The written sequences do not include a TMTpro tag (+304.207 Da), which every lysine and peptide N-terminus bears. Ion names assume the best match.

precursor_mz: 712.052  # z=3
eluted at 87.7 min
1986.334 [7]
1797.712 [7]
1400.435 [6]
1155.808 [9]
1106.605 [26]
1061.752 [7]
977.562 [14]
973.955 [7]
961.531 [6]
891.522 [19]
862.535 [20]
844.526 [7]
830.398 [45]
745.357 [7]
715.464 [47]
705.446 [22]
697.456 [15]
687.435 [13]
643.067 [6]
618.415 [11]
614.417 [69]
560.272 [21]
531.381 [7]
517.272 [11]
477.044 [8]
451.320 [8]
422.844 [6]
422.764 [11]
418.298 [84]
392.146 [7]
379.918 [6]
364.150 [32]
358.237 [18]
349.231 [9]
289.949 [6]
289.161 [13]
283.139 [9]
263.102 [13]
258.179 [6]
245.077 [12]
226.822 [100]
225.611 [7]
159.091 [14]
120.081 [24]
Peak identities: 289.161 is y_2 +NR; 517.272 is y_4 +ID; 830.398 is y_7 +PTD; 418.298 is b_1 +I; 531.381 is b_2 +I; 618.415 is b_3 +S; 705.446 is b_4 +S; 891.522 is b_5 +W; 687.435 is b_4-18; 159.091 is immonium W
Sequence: IISSWVNSLPTDIDNR
Match probability: 0.99
Molecular formula: C88[13C]7H153N23[15N]2O30
Intensity explained: 30%
Bond coverage: 8 of 15
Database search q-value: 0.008
From protein: L-sorbosone dehydrogenase (Bd0814, Q6MPN4)
Location: 610-625
Species: Bdellovibrio bacteriovorus
Residues whose order the peaks leave open: V6-L9, P10-D12, I13-D14, N15-R16

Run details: The sample material stems from Bdellovibrio bacteriovorus HD100. Protein cleavage by trypsin. Instrument = Orbitrap Fusion Lumos.